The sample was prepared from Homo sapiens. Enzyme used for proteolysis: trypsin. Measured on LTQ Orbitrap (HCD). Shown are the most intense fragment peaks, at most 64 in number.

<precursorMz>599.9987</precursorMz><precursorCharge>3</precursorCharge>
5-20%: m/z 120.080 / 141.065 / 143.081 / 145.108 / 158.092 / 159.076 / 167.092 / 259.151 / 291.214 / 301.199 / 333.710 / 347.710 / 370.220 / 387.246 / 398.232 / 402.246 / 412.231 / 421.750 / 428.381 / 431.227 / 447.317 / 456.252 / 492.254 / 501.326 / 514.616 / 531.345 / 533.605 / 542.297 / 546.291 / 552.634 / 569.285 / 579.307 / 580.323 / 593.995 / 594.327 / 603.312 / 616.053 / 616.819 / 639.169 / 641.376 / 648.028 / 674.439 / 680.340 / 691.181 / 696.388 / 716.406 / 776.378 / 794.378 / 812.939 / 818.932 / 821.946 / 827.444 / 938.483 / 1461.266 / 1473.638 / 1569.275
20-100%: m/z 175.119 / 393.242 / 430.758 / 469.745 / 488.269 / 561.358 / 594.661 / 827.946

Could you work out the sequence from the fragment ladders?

For the precursor at m/z 599.9987 in charge state 3+, the neutral mass is 1796.974 Da.

y-ion ladder, read starting at the C-terminus, from H2O plus a proton (19.018):
y1 175.119: +156.101 = R
y2 447.317: +272.198 = K(+144.10)
y3 561.358: +114.041 = N
y4 674.439: +113.081 = L/I
Last y -> MH+ (whole peptide): 1123.54 = an unassigned stretch

Series: b; read from: N-terminus; start: a proton (1.007):
b1 259.151: +258.144 = N with the terminal +144.10
b2 531.345: +272.194 = K(+144.10)
b(n) 938.483: +407.138 = an unassigned stretch

b 938.483 plus y 674.439 differs from the neutral mass plus two protons by 186.07 = E(+57.02)

Reading, N- to C-terminus: (+144.10)-NK(+144.10)(407.138 Da)E(+57.02)LNK(+144.10)R (unresolved stretches are given as masses). Leu and Ile weigh the same, so both are written L.

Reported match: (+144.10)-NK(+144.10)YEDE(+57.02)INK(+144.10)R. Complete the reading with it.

YED accounts for the 407.138 gap (calc. 407.133).
Whole peptide: calculated 1796.975 Da, measured 1796.974.

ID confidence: fairly confident, 90%
Annotated peaks: y1 at 175.119 | y2 at 447.317 | y3 at 561.358 | y4 at 674.439 | y5++ at 430.758 | y6++ at 488.269 | b1 at 259.151 | b2 at 531.345 | b3++ at 347.710 | b4++ at 412.231 | b5 at 938.483 | b5++ at 469.745 | y1-NH3 at 158.092 | y5-H2O++ at 421.750 | parent-H2O+++ at 593.995 | parent-NH3+++ at 594.327 | NK(+144.10) internal at 387.246 | K(+144.10)YED internal at 680.340 | tag ion at 145.108 | parent-NH3+++ 13C at 594.661